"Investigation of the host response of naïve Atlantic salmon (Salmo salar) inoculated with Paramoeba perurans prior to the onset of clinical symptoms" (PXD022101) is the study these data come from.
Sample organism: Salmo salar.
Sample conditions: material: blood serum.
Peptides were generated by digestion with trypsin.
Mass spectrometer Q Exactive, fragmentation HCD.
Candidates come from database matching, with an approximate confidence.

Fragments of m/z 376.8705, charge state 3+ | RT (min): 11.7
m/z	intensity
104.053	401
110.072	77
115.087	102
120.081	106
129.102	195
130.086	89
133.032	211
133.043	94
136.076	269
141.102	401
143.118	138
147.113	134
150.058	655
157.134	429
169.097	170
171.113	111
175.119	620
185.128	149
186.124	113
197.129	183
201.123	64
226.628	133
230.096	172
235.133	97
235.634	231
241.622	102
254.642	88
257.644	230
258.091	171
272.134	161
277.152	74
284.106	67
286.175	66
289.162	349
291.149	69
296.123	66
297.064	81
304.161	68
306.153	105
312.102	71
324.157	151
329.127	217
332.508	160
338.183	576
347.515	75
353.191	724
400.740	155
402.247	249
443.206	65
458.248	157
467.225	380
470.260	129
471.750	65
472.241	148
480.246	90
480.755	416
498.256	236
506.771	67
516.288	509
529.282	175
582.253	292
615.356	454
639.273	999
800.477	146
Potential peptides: {"APC(cam)K(cam)VNINR": 0.90}
Modified residues: carbamidomethylation on C3 and carbamidomethylation on K4
Precursor mass error: +2.4 ppm
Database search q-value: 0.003
Observed mass: 1127.590 Da
Assignments:
- y1, 175.119
- y2, 289.162
- y3, 402.247
- y4, 516.288
- y5, 615.356
- y6, 800.477
- y6^2, 400.740
- y7^2, 480.755
- y8^2, 529.282
- y8^3, 353.191
- b2, 169.097
- b3, 329.127
- y2-NH3, 272.134
- y7-NH3^2, 472.241
- a2, 141.102
- int PC(cam)K(cam), 443.206
- immonium C(cam), 133.043